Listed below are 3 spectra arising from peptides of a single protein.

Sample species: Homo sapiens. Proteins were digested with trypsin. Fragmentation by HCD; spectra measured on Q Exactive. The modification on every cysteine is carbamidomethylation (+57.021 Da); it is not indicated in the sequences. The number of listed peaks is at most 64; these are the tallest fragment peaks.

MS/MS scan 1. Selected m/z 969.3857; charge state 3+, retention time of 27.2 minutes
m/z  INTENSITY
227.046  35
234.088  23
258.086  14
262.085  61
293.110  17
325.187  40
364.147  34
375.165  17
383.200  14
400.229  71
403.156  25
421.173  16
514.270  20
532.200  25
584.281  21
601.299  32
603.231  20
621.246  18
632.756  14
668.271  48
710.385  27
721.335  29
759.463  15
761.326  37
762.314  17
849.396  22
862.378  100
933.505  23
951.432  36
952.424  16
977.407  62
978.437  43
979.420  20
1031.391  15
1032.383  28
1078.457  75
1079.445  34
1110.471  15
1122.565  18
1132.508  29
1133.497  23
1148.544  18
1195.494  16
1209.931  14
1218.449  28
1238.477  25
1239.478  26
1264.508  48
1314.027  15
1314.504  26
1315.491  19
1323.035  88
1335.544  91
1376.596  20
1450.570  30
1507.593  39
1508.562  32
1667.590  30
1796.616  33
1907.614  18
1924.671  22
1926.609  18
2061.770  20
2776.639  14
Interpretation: TCPLNMQHQECGS(fo)PCTDTCSNPQR
Posterior probability: 90%
Assigned peaks: y3 +PQR at 400.23; y4 +N at 514.27; y5 +S at 601.30; y6 +C at 761.33; y7 +T at 862.38; y8 +D at 977.41; y9 +T at 1078.46; y10 +C at 1238.48; y11 +P at 1335.54; y11^2+ at 668.27; y12 +S(fo) at 1450.57; y13 +G at 1507.59; y14 +C at 1667.59; y17 +HQE at 2061.77; y17^2+ at 1031.39; y22^2+ at 1323.04; b2 +TC at 262.09; b9 at 1110.47; y3-NH3 at 383.20; y5-NH3 at 584.28; y22-H2O^2+ at 1314.03; y22-NH3^2+ at 1314.50; a2 at 234.09; int(PLN) at 325.19; y10 13C at 1239.48

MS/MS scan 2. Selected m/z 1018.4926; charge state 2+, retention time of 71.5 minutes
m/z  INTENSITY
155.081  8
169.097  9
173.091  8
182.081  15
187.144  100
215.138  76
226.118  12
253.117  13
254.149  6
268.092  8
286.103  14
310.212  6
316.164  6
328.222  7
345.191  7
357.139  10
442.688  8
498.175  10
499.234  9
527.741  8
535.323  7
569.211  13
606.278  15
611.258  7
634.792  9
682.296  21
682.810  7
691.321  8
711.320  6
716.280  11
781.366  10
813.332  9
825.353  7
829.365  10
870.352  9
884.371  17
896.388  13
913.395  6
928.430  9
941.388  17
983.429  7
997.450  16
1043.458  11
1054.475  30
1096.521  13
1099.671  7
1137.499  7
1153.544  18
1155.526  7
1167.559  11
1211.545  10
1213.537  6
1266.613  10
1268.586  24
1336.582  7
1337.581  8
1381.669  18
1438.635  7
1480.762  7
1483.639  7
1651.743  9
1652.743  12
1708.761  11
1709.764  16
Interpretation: TLLGPAFAECHALVDSTAY
Posterior probability: 99%
Assigned peaks: y1 +Y at 182.08; y2 +A at 253.12; y12 at 1336.58; y13 +F at 1483.64; y15 +PA at 1651.74; y16 +G at 1708.76; b2 +TL at 215.14; b3 +L at 328.22; b14 at 1480.76; b3-H2O at 310.21; b6-H2O at 535.32; a2 at 187.14; int(GPA) at 226.12; int(PAF) at 316.16; int(AECH) at 498.18; y12 13C at 1337.58; y15 13C at 1652.74; y16 13C at 1709.76

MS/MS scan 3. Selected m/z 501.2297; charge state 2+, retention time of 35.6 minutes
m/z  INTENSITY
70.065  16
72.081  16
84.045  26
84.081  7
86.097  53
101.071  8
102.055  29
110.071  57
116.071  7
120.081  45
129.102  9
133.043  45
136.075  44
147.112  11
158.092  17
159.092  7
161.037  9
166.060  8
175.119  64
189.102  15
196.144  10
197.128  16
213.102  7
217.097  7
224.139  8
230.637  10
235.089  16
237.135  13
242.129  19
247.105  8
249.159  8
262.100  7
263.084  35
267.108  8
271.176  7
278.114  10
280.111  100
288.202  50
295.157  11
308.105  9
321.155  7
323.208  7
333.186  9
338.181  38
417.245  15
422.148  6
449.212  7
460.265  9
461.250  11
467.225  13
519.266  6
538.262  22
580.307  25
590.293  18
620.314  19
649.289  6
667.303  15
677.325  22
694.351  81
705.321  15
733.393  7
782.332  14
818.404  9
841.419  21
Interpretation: CFNYEIR
Posterior probability: 99%
Assigned peaks: y1 +R at 175.12; y2 +I at 288.20; y3 +E at 417.25; y4 +Y at 580.31; y5 +N at 694.35; y6 +F at 841.42; b2 +CF at 308.11; b3 +N at 422.15; y1-NH3 at 158.09; y2-NH3 at 271.18; y5-NH3 at 677.33; a1 at 133.04; a2 at 280.11; int(NY) at 278.11; immonium E-H2O at 84.05; immonium L/I at 86.10; immonium E at 102.06; immonium F at 120.08; immonium Y at 136.08

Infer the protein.
Mucin-5B (MUC5B, Q9HC84).